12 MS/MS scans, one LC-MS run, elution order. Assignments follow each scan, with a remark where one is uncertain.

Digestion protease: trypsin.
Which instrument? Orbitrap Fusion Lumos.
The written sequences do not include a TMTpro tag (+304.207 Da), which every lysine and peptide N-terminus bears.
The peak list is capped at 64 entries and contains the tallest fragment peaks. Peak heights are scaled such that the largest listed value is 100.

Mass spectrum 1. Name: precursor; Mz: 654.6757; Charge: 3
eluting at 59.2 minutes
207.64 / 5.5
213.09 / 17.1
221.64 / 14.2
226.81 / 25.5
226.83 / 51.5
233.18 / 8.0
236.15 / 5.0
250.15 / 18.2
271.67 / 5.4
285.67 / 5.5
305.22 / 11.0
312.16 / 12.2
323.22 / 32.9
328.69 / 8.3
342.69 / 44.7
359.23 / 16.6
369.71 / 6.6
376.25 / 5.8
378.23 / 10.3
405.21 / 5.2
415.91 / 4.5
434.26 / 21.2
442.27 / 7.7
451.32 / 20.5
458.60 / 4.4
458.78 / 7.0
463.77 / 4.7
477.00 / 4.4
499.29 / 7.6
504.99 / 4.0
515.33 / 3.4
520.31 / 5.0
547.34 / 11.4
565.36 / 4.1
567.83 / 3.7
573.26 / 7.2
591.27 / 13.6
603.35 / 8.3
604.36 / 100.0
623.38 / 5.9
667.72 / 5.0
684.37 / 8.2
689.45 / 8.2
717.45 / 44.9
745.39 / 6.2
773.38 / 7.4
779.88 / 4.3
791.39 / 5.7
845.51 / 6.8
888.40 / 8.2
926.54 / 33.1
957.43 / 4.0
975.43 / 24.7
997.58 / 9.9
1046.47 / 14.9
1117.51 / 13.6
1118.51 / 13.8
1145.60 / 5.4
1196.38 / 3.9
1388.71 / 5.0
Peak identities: 405.21 [y3], 591.27 [y5], 791.39 [y7], 888.40 [y8], 975.43 [y9], 1046.47 [y10], 1117.51 [y11], 434.26 [b1], 547.34 [b2], 604.36 [b3], 717.45 [b4], 845.51 [b5], 573.26 [y5-H2O], 773.38 [y7-H2O], 957.43 [y9-H2O], 689.45 [a4], 305.22 [intact tag], 1118.51 [y11 isotope]
Likeliest peptide: ELGIQAASD[-18.0106]TVGETER
ID confidence: 55%
Next best: ELGIQAAS[-18.0106]DTVGETER [20%]; ELGIQAASDT[-18.0106]VGETER [15%]
Too few site-determining ions to place the modification firmly.

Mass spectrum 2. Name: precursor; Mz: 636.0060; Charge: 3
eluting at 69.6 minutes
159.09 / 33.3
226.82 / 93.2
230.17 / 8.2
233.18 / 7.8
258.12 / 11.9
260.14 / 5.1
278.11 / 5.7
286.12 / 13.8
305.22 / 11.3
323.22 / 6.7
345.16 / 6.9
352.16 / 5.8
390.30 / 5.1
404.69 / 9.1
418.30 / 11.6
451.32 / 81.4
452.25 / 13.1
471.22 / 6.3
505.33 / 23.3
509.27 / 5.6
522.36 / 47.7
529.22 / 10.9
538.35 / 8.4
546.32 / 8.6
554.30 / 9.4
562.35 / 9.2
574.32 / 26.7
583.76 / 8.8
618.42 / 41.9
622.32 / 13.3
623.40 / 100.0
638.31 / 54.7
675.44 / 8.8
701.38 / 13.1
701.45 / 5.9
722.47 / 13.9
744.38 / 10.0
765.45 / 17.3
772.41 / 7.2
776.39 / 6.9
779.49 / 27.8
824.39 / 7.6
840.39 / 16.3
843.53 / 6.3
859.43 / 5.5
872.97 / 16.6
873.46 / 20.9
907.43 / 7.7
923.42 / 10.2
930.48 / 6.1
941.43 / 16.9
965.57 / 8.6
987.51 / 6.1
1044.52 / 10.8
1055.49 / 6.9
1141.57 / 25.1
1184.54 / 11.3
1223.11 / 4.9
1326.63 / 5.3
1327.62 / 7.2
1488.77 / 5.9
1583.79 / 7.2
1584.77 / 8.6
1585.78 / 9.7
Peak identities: 451.32 [y1], 522.36 [y2], 623.40 [y3], 722.47 [y4], 779.49 [y5], 965.57 [y6], 452.25 [b1], 509.27 [b2], 638.31 [b3], 840.39 [b4], 941.43 [b5], 1184.54 [b7], 505.33 [y2-NH3], 574.32 [b3-CH4SO], 776.39 [b4-CH4SO], 923.42 [b5-H2O], 345.16 [internal-TWG], 159.09 [immonium W], 305.22 [intact tag]
Likeliest peptide: M[+15.9949]GEW[+15.9949]TWGVTAK
ID confidence: 75%

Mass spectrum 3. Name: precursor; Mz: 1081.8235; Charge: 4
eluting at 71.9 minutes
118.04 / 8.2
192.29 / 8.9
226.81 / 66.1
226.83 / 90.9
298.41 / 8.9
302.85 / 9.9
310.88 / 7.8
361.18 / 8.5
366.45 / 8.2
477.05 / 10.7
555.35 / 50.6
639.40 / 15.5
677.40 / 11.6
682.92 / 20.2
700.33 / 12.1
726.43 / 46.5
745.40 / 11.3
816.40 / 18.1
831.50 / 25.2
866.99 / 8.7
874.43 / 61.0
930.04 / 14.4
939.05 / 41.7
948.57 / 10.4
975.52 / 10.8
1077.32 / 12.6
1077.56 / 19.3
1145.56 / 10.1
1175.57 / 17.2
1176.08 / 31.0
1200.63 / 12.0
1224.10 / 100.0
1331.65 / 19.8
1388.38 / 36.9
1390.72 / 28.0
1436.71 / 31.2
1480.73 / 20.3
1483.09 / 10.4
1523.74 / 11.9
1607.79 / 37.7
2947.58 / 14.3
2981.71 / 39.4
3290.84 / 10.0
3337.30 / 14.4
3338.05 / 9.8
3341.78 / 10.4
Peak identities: 975.52 [y9], 1200.63 [y11], 874.43 [y17 2+], 1175.57 [y23 2+], 1224.10 [y24 2+], 816.40 [y24 3+], 1331.65 [y26 2+], 1436.71 [y28 2+], 1523.74 [y30 2+], 1607.79 [y32 2+], 677.40 [b4], 555.35 [b5 2+], 639.40 [b7 2+], 682.92 [b8 2+], 726.43 [b9 2+], 831.50 [b11 2+], 939.05 [b13 2+], 930.04 [b13-H2O 2+], 1077.32 [precursor-NH3 4+], 1077.56 [precursor-NH3 4+ isotope], 1176.08 [y23 2+ isotope]
Likeliest peptide: GMALKPASSPISQPPVFSGDGGGGYRPQPPPPPMPSR via the M+1 peak
ID confidence: 90%

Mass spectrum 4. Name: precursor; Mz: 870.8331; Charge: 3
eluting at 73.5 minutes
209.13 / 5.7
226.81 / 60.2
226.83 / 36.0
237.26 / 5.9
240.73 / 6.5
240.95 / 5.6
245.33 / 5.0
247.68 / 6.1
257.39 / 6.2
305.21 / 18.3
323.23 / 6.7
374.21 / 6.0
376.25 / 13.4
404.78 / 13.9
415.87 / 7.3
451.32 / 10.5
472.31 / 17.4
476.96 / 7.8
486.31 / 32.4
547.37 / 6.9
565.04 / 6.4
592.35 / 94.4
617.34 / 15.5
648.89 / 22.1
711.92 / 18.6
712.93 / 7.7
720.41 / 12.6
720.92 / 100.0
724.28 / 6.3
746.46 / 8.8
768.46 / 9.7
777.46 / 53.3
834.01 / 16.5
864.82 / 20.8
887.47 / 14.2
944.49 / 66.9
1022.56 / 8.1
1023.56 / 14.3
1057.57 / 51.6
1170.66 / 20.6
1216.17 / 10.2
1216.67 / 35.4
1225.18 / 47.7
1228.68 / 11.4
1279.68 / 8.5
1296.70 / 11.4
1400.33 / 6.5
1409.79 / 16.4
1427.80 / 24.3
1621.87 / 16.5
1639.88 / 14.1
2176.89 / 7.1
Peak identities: no ion series assigned
Likeliest peptide: unknown

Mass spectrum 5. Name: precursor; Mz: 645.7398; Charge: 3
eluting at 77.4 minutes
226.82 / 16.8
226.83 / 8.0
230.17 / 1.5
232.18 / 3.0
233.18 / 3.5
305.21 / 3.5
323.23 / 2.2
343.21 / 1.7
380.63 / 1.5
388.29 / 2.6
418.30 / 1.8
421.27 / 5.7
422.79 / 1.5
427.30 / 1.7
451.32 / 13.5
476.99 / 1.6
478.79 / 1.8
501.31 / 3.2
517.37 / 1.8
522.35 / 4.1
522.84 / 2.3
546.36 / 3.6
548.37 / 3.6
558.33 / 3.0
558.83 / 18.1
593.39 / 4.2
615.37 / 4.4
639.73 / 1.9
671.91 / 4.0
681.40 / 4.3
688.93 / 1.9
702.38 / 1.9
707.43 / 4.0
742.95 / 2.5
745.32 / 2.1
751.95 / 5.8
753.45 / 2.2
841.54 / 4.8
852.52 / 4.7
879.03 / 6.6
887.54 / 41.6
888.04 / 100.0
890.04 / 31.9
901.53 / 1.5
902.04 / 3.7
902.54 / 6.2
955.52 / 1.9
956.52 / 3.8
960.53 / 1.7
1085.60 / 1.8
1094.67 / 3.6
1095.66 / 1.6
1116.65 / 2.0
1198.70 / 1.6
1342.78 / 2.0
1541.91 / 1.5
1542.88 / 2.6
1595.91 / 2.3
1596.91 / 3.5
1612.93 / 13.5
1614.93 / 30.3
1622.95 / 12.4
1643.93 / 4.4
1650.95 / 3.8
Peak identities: 451.32 [y1], 522.35 [y2], 593.39 [y3], 1085.60 [y7], 1198.70 [y8], 501.31 [b3 2+], 1116.65 [b4], 558.83 [b4 2+], 615.37 [b5 2+], 671.91 [b6 2+], 707.43 [b7 2+], 742.95 [b8 2+], 639.73 [precursor-H2O 3+], 305.21 [intact tag]
Likeliest peptide: KLEDLLAAK, carrying a sodium ion in place of a proton (+21.982 Da) at an undetermined site
ID confidence: 40%

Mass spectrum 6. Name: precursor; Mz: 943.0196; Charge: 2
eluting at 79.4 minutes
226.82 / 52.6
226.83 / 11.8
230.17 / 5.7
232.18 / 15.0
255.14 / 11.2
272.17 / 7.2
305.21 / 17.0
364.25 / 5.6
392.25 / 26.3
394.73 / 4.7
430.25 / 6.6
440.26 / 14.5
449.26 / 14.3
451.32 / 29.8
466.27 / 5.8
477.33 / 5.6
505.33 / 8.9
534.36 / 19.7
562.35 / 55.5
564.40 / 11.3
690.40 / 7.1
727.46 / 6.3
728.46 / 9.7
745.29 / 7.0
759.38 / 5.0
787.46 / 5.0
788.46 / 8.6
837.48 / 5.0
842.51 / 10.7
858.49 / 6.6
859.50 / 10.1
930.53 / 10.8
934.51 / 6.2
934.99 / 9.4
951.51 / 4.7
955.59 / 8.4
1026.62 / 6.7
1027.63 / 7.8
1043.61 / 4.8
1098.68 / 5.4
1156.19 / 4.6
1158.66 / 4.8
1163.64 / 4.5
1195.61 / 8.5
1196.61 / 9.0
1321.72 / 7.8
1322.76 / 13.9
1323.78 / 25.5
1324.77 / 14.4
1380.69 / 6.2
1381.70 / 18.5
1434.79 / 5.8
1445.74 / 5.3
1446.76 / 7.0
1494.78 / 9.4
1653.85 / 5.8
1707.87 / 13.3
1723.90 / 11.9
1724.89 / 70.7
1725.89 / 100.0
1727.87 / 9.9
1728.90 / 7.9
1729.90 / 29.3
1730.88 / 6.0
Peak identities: 272.17 [y2], 440.26 [y4], 934.51 [y9], 1195.61 [y11], 1380.69 [y13], 392.25 [b1], 505.33 [b2], 562.35 [b3], 690.40 [b4], 837.48 [b5], 951.51 [b6], 1445.74 [b11], 255.14 [y2-NH3], 364.25 [a1], 477.33 [a2], 534.36 [a3], 305.21 [intact tag], 1196.61 [y11 isotope]
Likeliest peptide: SLGQFNLD[-18.0106]GINPAPR
ID confidence: 85%
Mass error: +3.6 ppm

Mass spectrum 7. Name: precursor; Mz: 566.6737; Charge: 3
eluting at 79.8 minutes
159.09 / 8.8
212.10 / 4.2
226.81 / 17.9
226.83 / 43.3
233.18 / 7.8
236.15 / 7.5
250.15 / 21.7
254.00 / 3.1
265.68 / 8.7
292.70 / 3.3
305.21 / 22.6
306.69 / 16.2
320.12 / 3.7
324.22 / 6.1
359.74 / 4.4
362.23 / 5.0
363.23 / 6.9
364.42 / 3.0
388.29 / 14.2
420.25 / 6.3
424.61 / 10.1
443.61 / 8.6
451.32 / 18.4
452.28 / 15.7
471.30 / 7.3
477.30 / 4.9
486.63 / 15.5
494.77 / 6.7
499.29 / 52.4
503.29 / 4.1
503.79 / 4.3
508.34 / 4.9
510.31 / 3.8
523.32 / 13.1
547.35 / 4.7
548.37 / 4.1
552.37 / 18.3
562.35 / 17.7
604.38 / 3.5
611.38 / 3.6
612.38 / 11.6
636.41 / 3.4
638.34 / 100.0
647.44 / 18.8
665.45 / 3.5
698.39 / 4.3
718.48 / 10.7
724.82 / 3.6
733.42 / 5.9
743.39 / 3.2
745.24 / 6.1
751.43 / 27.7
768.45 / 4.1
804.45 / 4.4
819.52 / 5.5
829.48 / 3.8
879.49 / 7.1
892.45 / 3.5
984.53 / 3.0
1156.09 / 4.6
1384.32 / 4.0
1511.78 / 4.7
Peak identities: no ion series assigned
Likeliest peptide: no confident match

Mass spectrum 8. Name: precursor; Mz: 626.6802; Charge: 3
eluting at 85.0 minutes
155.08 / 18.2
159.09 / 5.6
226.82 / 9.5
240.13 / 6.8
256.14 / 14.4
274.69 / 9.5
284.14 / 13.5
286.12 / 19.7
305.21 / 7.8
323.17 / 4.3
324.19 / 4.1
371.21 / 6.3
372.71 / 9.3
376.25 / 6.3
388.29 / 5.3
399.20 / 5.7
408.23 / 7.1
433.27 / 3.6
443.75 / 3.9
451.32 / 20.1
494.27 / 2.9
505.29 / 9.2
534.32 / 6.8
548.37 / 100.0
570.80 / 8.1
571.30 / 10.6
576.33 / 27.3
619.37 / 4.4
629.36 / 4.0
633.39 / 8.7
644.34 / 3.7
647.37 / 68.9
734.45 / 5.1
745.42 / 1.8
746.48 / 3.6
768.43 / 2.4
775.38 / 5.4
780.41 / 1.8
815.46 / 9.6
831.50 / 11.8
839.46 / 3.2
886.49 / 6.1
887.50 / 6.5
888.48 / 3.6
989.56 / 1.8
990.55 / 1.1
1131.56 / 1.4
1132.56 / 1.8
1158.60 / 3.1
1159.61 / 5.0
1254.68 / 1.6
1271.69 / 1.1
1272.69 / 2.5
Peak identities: 644.34 [y6], 775.38 [y7], 1131.56 [y10], 433.27 [b1], 534.32 [b2], 633.39 [b3], 746.48 [b4], 989.56 [b6], 305.21 [intact tag], 1132.56 [y10 isotope]
Likeliest peptide: QTVLNELMNNVAAR via the M+1 peak
ID confidence: 85%

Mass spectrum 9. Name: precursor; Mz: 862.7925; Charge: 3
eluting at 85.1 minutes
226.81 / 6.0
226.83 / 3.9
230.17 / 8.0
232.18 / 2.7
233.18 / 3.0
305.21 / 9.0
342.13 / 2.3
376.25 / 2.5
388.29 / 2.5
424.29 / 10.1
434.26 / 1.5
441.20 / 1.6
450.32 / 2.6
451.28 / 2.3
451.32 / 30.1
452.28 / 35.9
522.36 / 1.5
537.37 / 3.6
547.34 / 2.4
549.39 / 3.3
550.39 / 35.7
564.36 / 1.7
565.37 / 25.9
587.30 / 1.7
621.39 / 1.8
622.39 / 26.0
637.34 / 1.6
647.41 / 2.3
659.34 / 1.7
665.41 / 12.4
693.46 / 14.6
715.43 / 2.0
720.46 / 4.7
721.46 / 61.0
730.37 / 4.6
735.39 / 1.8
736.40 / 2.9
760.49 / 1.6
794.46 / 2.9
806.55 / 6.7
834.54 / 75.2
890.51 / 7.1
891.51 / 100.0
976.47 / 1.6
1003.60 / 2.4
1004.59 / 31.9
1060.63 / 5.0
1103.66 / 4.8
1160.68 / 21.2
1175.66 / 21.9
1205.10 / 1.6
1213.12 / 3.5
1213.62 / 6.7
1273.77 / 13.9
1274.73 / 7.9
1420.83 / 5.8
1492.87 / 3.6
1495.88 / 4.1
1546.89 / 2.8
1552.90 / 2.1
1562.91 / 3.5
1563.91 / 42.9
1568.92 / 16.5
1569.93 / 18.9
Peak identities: 451.32 [y1], 522.36 [y2], 637.34 [y9 2+], 376.25 [b1], 647.41 [b4], 760.49 [b5], 305.21 [intact tag]
Likeliest peptide: AITGIFFGSDTGNTENIAK and a sodium ion in place of a proton (+21.982 Da), position not fixed by the fragments
ID confidence: 40%

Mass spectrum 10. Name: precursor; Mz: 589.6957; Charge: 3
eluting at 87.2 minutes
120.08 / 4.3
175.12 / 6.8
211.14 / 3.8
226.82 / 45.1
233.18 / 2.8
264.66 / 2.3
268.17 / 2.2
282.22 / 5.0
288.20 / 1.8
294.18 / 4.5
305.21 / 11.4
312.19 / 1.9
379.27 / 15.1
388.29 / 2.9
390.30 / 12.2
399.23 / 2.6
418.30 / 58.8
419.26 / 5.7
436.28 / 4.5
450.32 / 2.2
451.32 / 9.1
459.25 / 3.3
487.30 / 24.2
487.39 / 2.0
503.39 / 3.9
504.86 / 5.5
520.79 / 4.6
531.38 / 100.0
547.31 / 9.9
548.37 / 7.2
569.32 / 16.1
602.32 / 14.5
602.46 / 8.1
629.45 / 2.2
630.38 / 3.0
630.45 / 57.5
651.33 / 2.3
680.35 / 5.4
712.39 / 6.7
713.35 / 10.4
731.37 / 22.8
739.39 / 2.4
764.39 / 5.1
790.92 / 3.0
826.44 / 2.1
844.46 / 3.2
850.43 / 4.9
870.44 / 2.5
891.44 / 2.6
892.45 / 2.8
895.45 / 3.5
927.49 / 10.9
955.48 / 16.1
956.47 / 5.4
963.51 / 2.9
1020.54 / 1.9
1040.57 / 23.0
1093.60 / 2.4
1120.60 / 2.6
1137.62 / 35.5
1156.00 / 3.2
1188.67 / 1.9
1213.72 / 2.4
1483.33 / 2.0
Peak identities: 175.12 [y1], 288.20 [y2], 487.30 [y4], 602.32 [y5], 731.37 [y6], 844.46 [y7], 927.49 [y8], 1040.57 [y9], 520.79 [y9 2+], 1137.62 [y10], 569.32 [y10 2+], 418.30 [b1], 531.38 [b2], 630.45 [b3], 399.23 [y3-NH3], 826.44 [y7-H2O], 1120.60 [y10-NH3], 390.30 [a1], 503.39 [a2], 602.46 [a3], 211.14 [internal-PL], 294.18 [internal-PLT[-18.0106]], 651.33 [internal-PLT[-18.0106]IED], 305.21 [intact tag]
Likeliest peptide: ILVPLT[-18.0106]IEDAQIR
ID confidence: 90%
Mass error: +1.5 ppm

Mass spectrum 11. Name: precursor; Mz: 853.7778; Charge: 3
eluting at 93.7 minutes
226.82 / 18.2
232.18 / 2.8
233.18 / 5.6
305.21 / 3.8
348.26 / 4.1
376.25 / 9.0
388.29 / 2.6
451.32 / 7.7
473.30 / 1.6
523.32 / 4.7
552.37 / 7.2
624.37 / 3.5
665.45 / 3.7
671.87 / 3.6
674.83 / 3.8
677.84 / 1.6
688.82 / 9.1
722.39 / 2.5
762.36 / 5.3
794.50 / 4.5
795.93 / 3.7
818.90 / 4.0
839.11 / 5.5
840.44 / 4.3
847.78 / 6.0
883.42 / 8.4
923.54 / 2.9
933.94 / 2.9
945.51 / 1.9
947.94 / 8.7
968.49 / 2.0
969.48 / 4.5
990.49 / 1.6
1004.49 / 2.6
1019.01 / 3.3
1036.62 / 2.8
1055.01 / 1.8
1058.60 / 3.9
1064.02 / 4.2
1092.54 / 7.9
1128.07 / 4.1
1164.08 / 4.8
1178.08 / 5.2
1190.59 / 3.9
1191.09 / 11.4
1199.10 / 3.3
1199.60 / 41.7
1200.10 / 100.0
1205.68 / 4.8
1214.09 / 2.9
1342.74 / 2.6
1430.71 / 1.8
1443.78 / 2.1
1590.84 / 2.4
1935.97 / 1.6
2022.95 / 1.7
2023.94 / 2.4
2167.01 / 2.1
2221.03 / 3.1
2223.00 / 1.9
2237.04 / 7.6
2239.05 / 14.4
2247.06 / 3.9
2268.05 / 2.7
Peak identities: no ion series assigned
Likeliest peptide: unassigned

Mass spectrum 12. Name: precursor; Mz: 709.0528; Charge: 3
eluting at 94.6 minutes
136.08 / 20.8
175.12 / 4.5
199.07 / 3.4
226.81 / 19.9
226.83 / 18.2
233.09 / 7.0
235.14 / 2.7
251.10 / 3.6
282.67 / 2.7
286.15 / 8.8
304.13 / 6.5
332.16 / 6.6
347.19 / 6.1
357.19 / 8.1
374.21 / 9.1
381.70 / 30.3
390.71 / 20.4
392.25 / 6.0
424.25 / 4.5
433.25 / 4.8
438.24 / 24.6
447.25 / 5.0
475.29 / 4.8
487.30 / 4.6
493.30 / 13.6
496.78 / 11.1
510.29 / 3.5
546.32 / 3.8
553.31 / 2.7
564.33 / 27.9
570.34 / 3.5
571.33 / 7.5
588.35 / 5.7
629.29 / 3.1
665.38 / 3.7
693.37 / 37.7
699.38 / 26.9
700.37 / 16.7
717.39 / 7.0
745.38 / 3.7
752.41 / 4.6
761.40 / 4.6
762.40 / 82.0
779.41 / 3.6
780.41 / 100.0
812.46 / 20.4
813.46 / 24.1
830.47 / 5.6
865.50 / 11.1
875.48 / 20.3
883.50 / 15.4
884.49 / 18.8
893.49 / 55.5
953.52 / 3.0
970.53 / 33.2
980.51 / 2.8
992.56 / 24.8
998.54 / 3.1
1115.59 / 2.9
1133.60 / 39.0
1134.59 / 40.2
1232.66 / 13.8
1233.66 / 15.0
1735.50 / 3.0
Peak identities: no ion series assigned
Likeliest peptide: unassigned